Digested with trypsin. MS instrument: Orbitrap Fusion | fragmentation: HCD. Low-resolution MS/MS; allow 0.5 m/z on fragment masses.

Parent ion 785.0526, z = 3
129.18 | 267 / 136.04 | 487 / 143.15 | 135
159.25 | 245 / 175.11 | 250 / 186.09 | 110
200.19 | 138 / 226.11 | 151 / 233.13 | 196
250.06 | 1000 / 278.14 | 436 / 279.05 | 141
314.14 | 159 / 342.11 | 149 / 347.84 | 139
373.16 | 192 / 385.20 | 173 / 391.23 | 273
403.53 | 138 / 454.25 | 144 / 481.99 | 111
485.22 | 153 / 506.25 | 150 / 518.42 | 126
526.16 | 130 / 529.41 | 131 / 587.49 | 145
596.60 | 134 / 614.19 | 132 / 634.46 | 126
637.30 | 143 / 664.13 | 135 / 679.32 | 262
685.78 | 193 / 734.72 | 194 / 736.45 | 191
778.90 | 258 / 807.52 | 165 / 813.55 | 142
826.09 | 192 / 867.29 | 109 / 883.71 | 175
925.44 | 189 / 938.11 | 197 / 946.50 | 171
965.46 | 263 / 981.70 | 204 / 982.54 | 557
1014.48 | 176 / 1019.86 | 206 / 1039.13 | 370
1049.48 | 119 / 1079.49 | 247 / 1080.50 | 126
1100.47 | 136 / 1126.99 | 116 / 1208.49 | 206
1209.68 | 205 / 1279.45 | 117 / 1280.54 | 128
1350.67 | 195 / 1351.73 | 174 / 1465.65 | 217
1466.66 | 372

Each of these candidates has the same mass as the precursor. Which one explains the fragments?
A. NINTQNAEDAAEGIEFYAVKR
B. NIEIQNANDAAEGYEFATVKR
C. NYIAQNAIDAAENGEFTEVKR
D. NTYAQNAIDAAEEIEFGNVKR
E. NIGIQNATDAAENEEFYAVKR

Candidate C, NYIAQNAIDAAENGEFTEVKR. Compare the matched b and y ions: 4 for A, 1 for B, 12 for C, 2 for D and 2 for E.

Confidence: 0.99
What each peak is:
136.04: Imm-Y
175.11: y1
250.06: a2
278.14: b2
373.16: b3-H2O
385.20: y3-NH3
391.23: b3
403.53: y10^3+
685.78: b13-H2O^2+
946.50: y17^2+
965.46: y8
1079.49: y9
1080.50: y9 M+1
1208.49: y10
1350.67: y12
1351.73: y12 M+1
1465.65: y13